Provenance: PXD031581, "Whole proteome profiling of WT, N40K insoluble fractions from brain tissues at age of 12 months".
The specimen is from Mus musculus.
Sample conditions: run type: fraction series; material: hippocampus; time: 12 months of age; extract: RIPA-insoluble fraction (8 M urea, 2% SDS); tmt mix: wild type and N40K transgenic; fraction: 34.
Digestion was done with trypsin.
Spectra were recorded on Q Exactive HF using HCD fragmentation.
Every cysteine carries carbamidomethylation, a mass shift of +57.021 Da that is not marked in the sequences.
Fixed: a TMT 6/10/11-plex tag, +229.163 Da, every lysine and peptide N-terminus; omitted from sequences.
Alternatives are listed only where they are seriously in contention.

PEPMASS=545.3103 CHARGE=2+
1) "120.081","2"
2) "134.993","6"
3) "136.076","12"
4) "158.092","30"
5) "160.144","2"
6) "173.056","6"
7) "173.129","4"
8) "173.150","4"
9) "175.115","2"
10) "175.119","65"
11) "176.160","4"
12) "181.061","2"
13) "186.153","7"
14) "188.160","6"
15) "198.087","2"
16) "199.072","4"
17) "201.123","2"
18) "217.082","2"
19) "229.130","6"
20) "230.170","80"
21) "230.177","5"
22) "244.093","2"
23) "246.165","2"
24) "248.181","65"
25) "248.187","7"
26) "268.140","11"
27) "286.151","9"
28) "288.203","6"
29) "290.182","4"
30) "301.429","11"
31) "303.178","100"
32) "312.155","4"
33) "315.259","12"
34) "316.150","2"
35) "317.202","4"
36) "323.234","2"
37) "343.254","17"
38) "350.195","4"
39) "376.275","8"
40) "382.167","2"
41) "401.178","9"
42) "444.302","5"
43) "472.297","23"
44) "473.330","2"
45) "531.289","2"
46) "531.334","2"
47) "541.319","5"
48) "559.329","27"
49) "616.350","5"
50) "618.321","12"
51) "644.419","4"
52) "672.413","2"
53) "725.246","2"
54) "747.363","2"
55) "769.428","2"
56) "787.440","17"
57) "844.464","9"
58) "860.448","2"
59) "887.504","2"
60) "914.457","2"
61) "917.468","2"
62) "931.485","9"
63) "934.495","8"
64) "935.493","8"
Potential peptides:
#1 LESIDGAR (prob. 99%)
Elemental formula: C43[13C]4H81N12[15N]O16 | Intensity explained: 67% | Bonds covered: 7 of 7 | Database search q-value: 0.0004 | Protein match: Glutamine amidotransferase-like class 1 domain-containing protein 1 (Gatd1, Q8BFQ8) | Order not shown by the fragments: none
Peak labels:
175.12	y1
303.18	y3
531.29	y5
618.32	y6
747.36	y7
343.25	b1
472.30	b2
559.33	b3
672.41	b4
787.44	b5
844.46	b6
158.09	y1-NH3
229.13	y2-NH3
286.15	y3-NH3
401.18	y4-NH3
541.32	b3-H2O
769.43	b5-H2O
315.26	a1
444.30	a2
531.33	a3
644.42	a4
173.06	int(DG)
173.13	int(SI-CO)
199.07	int(ES-H2O)
201.12	int(SI)
217.08	int(ES)
244.09	int(DGA)
316.15	int(SID)
230.17	intact tag